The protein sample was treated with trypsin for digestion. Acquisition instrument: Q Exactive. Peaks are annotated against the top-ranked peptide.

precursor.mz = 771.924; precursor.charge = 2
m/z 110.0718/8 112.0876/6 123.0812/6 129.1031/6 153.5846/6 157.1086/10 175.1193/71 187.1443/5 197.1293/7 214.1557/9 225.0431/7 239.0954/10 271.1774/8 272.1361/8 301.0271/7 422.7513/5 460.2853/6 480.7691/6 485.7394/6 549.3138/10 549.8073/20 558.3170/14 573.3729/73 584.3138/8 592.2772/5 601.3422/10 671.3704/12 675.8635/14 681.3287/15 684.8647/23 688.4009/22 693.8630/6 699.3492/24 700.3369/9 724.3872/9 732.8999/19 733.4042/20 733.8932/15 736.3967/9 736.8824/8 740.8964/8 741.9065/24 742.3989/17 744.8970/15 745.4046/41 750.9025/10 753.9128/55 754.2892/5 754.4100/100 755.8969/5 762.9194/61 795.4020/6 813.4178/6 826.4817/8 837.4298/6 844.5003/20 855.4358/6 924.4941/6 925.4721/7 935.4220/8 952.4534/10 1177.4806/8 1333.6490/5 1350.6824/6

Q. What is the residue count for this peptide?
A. 13 residues in total.

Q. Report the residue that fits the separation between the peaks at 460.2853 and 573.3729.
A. Subtraction gives 113.0876, which matches the residue mass of leucine or isoleucine (L/I) (113.0841).

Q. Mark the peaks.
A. 175.12 y1 +R, 460.29 y4 +TAL, 573.37 y5 +L, 688.40 y6 +D, 844.50 y7 +R, 422.75 y7²⁺, 558.32 y9²⁺ +RD, 584.31 b5, 699.35 b6 +D, 855.44 b7 +R, 485.74 b8²⁺ +D, 684.86 b12²⁺, 157.11 y1-H2O, 271.18 y2-NH3, 671.37 y6-NH3, 826.48 y7-H2O, 549.31 y9-H2O²⁺, 549.81 y9-NH3²⁺, 681.33 b6-H2O, 837.43 b7-H2O, 952.45 b8-H2O, 675.86 b12-H2O²⁺, 214.16 a2, 762.92 prec-H2O²⁺, 272.14 DR internal, 112.09 R-NH3 immonium

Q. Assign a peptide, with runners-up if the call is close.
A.
1. QLADRDRDLTALR (secure)

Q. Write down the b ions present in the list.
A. b5, b6, b7, b8 and b12.